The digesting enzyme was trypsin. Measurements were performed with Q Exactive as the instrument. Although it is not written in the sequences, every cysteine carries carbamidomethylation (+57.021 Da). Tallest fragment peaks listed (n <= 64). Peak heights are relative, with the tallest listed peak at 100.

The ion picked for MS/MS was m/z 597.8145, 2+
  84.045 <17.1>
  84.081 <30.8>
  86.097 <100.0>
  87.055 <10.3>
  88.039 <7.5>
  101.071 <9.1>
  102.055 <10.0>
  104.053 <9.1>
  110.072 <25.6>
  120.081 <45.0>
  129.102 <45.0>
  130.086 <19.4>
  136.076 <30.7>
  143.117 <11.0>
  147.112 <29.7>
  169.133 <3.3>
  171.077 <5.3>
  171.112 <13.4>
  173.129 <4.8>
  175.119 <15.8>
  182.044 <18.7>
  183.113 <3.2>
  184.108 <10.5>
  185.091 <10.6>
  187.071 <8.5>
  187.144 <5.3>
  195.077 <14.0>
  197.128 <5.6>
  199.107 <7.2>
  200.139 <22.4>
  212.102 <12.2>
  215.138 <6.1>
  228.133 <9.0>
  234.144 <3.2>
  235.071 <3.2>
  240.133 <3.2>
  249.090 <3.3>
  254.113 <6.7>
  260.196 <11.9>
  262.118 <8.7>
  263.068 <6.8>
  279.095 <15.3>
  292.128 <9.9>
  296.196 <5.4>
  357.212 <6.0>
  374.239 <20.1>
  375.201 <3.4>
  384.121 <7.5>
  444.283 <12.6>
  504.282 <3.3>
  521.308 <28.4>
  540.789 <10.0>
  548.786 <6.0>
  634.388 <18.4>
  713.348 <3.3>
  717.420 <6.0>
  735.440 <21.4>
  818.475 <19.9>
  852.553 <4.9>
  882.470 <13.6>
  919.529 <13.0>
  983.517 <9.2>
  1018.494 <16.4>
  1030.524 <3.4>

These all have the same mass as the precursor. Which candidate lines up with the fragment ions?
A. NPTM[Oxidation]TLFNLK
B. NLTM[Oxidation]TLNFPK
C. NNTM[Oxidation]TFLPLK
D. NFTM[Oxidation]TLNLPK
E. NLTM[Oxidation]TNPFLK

The answer is A. b and y ions that find a matching peak: 10 for A, 3 for B, 3 for C, 3 for D and 4 for E.

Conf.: 0.99
Fragment annotation: 147.112 = y1 | 260.196 = y2 | 374.239 = y3 | 521.308 = y4 | 634.388 = y5 | 735.440 = y6 | 882.470 = y7 | 983.517 = y8 | 540.789 = y9++ | 212.102 = b2 | 129.102 = y1-H2O | 130.086 = y1-NH3 | 357.212 = y3-NH3 | 504.282 = y4-NH3 | 717.420 = y6-H2O | 818.475 = y7-CH4SO | 195.077 = b2-NH3 | 87.055 = a1 | 184.108 = a2 | 171.112 = internal PT-CO | 187.144 = internal TL-CO | 197.128 = internal TL-H2O | 199.107 = internal PT | 200.139 = internal NL-CO | 215.138 = internal TL | 228.133 = internal NL | 249.090 = internal TM[Oxidation] | 262.118 = internal FN | 375.201 = internal LFN | 84.081 = immonium K-NH3 | 86.097 = immonium L/I | 104.053 = immonium M | 120.081 = immonium F